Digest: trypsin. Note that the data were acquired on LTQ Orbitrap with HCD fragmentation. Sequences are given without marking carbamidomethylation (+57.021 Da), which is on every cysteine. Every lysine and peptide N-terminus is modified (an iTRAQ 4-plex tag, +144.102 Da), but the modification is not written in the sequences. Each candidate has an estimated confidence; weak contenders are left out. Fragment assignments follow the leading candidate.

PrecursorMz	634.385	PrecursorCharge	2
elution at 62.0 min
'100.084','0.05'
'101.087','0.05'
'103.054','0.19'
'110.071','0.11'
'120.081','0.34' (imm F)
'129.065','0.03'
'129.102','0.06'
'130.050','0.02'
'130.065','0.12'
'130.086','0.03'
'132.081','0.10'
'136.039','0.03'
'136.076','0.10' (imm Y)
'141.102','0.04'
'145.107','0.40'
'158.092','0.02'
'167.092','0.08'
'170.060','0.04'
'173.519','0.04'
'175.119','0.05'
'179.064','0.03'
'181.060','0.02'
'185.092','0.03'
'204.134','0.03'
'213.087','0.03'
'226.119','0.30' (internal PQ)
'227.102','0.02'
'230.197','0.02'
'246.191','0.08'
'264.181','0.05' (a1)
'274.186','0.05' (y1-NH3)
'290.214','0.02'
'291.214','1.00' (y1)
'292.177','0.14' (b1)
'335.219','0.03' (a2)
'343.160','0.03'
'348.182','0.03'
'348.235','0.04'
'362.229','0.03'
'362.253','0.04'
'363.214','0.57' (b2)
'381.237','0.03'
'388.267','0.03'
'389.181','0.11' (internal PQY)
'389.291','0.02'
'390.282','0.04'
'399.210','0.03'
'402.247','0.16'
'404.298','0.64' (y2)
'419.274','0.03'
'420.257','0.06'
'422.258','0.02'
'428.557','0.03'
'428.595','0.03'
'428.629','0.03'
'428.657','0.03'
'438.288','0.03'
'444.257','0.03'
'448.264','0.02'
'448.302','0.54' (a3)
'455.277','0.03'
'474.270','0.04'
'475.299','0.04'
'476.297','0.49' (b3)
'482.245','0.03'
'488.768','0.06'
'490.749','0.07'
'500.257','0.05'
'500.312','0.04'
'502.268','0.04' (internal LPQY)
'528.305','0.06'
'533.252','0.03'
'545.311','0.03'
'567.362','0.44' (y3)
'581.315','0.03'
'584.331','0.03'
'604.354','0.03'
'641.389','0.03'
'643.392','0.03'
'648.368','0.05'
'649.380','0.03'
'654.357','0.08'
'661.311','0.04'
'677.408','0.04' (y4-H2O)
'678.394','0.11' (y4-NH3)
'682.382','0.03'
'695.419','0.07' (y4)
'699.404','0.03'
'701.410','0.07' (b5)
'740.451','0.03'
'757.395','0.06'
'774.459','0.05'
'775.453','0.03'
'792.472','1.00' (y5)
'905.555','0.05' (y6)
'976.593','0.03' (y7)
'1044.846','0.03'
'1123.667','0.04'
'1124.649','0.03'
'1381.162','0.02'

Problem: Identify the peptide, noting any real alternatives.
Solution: FALPQYLK
Confidence in the match: firm

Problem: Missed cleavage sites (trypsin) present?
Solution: There are none.

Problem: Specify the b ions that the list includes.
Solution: b1, b2, b3 and b5.

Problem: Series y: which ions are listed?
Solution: y1, y2, y3, y4, y5, y6 and y7.

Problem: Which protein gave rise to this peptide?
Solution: Alpha-S2-casein (CSN1S2, P02663, Bos taurus), residues 189 to 196.